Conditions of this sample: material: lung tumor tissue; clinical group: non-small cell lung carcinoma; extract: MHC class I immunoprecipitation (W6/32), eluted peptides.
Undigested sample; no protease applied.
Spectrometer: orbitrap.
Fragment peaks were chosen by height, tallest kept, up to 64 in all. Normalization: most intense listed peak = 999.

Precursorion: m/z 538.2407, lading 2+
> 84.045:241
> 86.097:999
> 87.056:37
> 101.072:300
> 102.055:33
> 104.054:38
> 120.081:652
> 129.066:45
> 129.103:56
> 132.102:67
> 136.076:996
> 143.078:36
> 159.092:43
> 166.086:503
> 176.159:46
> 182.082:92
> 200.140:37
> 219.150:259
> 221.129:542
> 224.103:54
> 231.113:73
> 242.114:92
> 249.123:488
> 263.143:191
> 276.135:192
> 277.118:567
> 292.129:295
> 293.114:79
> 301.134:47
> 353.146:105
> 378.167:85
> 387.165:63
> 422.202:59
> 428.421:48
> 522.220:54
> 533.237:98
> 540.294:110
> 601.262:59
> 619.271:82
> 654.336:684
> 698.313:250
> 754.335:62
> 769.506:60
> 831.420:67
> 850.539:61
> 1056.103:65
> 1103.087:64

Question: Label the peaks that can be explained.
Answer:
166.086,y1 +F
601.262,y5
698.313,y6 +P
249.123,b2 +TF
378.167,b3 +E
619.271,b6 +PGS
276.135,y2-H2O
277.118,y2-NH3
231.113,b2-H2O
221.129,a2
224.103,PGS-H2O internal
242.114,PGS internal
292.129,YQ internal
533.237,PGSYQ internal
84.045,immonium E-H2O
101.072,immonium Q
102.055,immonium E
120.081,immonium F
136.076,immonium Y

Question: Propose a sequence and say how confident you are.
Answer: TFEPGSYQF [confident]

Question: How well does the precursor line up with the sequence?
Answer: Compared with the calculated m/z (538.2402), the error amounts to +0.9 ppm.

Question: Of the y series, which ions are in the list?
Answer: y1, y5 and y6.